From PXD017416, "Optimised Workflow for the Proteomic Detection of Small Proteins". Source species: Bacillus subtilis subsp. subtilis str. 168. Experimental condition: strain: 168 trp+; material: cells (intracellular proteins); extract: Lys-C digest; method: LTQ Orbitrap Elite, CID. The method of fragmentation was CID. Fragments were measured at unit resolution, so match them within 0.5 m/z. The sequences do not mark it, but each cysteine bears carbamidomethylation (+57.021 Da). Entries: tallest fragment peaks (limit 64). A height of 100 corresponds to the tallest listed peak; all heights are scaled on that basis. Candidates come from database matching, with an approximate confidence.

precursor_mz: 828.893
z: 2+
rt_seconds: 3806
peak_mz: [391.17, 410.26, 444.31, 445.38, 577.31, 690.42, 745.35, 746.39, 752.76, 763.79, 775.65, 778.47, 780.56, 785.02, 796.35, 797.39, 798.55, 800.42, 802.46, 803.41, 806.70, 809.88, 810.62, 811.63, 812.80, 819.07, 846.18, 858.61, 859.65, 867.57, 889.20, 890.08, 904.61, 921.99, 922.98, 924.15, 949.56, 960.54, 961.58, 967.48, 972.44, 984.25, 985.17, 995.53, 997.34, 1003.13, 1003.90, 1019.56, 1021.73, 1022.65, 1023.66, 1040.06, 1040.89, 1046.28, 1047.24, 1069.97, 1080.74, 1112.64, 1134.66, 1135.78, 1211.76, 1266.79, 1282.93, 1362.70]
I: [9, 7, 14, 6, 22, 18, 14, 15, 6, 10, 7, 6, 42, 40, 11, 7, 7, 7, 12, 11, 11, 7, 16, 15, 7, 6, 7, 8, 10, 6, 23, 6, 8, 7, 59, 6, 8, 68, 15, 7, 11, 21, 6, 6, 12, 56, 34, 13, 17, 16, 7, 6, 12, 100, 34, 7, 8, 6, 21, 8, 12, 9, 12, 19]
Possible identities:
1. FFDLDDTLLWDEK (0.99)
Calculated mass: 1655.7719 Da; Intensity explained: 16%; Cleavages seen: 8 of 12; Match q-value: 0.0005; Protein match: Phosphoserine phosphatase (serB, P94512); Organism: Bacillus subtilis; Specificity: one end was not made by the enzyme; Order not fixed by the main ion series: T7-L8, D11-K13
Ion assignments: y3 391.17 | b3 410.26 | y4 577.31 | y5 690.42 | y12-H2O(2+) 746.39 | y7 904.61 | b8-H2O 949.56 | b8 967.48 | y8 1019.56 | y9 1134.66 | y9+i 1135.78 | b10 1266.79 | y11 1362.70